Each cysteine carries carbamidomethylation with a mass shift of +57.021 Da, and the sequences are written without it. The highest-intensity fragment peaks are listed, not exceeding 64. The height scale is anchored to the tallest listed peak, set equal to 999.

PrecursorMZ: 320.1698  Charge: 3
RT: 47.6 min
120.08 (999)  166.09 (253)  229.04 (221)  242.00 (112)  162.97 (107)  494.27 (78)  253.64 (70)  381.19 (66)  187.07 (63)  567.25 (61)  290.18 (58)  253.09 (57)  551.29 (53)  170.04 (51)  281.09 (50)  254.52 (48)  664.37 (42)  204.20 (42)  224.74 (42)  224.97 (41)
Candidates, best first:
#1 KHDIIGEF (prob. 98%)
PTMs: none
Theoretical neutral mass: 957.4920 Da
Precursor error: -4.6 ppm
Explained intensity: 62%
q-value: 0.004
From protein: Synaptotagmin-1 (SYT1, P21579)
Position in protein: 237-244
Taxon: Homo sapiens
Fragment matches:
ion	m/z
immonium F	120.08
y1	166.09
b4	494.27
b3	381.19
internal-GE	187.07
internal-HD	253.09
b6	664.37

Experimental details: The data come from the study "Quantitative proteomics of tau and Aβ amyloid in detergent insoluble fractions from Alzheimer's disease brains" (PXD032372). The sample is from Homo sapiens. Conditions of this sample: material: frontal cortex; clinical group: Alzheimer's disease. The enzyme used for digestion was Lys-N. Recorded with HCD fragmentation (instrument: Orbitrap Eclipse).